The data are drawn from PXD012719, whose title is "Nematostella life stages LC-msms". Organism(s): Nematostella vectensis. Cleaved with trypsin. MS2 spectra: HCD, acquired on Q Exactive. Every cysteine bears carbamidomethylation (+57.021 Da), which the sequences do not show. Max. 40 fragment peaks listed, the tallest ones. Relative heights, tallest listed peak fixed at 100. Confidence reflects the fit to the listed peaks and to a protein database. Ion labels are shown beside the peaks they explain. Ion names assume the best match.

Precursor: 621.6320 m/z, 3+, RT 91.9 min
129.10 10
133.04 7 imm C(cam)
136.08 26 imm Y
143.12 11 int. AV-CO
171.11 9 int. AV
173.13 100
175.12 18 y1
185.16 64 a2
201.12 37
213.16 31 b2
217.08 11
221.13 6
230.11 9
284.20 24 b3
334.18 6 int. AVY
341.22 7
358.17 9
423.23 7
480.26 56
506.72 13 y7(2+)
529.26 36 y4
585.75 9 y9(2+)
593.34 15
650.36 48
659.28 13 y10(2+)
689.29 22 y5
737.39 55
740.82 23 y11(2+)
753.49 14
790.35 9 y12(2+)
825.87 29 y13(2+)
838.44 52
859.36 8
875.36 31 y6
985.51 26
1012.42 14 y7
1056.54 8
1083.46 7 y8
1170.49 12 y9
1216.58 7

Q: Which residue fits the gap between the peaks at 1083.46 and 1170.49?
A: The gap comes to 87.03. The residue that fits is serine (S), residue mass 87.03.

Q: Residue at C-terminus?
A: R, arginine.

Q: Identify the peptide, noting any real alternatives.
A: VIAVYFSAHWCPPCR
Certainty: 0.99

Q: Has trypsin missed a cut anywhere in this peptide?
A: Missed sites: 0.

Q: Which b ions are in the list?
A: b2 and b3.

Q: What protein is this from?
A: Thioredoxin domain-containing protein (NEMVEDRAFT_v1g246117, A7SM08), residues 38 to 52.